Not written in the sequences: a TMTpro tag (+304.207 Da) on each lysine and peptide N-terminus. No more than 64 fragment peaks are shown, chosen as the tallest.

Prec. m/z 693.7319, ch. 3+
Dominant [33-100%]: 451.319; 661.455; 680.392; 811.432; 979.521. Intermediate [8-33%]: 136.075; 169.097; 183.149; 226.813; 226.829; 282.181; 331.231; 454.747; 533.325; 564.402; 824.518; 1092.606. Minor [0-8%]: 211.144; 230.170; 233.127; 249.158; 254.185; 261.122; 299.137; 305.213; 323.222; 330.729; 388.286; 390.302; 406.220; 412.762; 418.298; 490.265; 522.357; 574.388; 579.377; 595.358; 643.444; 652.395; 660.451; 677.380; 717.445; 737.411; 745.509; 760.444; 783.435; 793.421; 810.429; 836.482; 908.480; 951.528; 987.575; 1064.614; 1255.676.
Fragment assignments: 451.319 is y1 +K, 564.402 is y2 +I, 661.455 is y3 +P, 331.231 is y3 2+, 824.518 is y4 +Y, 412.762 is y4 2+, 987.575 is y5 +Y, 418.298 is b1 +L, 533.325 is b2 +D, 680.392 is b3 +F, 811.432 is b4 +M, 908.480 is b5 +P, 979.521 is b6 +A, 1092.606 is b7 +L, 1255.676 is b8 +Y, 643.444 is y3-H2O, 793.421 is b4-H2O, 390.302 is a1, 652.395 is a3, 783.435 is a4, 951.528 is a6, 1064.614 is a7, 169.097 is PA internal, 183.149 is PI-CO internal, 211.144 is PI internal, 233.127 is YP-CO internal, 261.122 is YP internal, 282.181 is PAL internal, 136.075 is immonium Y, 305.213 is intact tag
Putative IDs:
1) LDFMPALYYPIK	60%
2) LDFMPALYYPLK	35%

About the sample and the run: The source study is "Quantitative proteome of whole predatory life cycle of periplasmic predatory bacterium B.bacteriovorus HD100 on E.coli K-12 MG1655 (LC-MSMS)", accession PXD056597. The biological source of the sample is Bdellovibrio bacteriovorus HD100. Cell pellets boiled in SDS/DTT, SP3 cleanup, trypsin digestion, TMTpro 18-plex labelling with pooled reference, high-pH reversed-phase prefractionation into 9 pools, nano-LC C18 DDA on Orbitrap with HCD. Sample conditions: strain: HD100 and K-12 MG1655; material: cell pellet; genotype: wild type; medium: Ca/HEPES buffer. Digest: trypsin. Mass spectrometer: Orbitrap Fusion Lumos.